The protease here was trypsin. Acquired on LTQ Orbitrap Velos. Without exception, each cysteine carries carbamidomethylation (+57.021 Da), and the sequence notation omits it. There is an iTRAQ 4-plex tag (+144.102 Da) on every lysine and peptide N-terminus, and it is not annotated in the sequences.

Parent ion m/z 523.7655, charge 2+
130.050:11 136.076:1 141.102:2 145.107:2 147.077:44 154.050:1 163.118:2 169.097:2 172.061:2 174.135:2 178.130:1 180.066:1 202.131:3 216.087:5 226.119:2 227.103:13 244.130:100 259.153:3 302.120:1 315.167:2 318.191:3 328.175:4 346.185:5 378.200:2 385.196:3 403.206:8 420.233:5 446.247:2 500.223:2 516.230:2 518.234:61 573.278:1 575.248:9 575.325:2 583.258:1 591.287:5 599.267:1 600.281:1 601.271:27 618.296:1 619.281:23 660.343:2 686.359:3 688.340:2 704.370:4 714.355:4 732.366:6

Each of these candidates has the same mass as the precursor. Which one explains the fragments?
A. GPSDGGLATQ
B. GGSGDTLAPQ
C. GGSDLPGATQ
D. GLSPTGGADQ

B: GGSGDTLAPQ. How many b and y ions match? 2 for A, 10 for B, 4 for C and 2 for D.

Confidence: 0.99
Fragment matches:
y1 147.077
y2 244.130
y3 315.167
b1 202.131
b2 259.153
b3 346.185
b4 403.206
b5 518.234
b6 619.281
b7 732.366
y1-17 130.050
y2-18 226.119
y2-17 227.103
b3-18 328.175
b4-18 385.196
b5-18 500.223
b6-18 601.271
b7-18 714.355
a1 174.135
a3 318.191
a6 591.287
a7 704.370
int. AP-28 141.102
int. AP 169.097